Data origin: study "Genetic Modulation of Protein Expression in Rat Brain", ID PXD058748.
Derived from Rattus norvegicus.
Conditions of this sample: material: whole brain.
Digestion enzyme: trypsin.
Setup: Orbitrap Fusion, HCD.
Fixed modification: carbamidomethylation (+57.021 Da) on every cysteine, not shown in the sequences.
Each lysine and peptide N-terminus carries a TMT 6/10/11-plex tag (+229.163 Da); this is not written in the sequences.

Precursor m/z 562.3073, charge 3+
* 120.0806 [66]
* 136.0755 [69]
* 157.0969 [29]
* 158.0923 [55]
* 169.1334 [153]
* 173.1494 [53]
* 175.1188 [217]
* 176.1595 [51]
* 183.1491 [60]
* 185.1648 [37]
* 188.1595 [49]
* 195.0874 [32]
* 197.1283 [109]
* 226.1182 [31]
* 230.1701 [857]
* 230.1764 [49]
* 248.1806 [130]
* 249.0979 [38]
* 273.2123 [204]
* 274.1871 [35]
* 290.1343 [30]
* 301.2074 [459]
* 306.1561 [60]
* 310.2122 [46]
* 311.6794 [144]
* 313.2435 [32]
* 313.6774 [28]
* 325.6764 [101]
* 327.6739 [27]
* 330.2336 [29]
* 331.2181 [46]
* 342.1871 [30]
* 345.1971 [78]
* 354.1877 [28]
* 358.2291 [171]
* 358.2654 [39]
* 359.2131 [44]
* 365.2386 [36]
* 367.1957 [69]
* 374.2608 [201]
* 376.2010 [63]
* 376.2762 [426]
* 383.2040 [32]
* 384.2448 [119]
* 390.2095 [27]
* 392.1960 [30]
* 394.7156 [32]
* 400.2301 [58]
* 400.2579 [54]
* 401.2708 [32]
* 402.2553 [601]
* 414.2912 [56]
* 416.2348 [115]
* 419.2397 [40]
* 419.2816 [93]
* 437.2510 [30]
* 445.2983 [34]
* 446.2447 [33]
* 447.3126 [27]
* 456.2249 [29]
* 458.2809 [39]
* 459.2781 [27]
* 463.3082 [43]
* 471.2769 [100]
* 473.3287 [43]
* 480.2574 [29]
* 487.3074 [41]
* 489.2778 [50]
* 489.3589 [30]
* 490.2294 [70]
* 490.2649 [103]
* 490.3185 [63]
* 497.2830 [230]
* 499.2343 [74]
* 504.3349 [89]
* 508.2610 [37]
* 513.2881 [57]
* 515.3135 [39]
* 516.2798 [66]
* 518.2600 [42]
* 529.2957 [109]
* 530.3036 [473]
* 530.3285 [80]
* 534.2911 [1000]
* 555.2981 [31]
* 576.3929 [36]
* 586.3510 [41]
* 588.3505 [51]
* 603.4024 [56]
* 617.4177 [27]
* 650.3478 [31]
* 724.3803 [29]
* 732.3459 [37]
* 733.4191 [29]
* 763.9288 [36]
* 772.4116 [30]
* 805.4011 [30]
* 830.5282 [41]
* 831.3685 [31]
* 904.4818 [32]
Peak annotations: 230.1701 -> whole tag, 325.6764 -> b_4^2, 331.2181 -> a_1, 358.2654 -> y_1-18, 359.2131 -> b_1, 367.1957 -> b_5-18^2, 376.2010 -> b_5^2, 376.2762 -> y_1, 416.2348 -> b_2, 487.3074 -> y_2-17, 490.2294 -> b_7-18^2, 499.2343 -> b_7^2, 504.3349 -> y_2, 513.2881 -> b_3, 617.4177 -> y_3, 650.3478 -> b_4
Ranking:
* EGPHTMDAIQK 0.90
Mods: only the fixed ones | Elemental formula: C67[13C]8H123N17[15N]2O22S | Calculated mass: 1683.9020 Da | Intensity explained: 23% | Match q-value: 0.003 | Taxon: Rattus norvegicus | Neutral mass: 1683.900 Da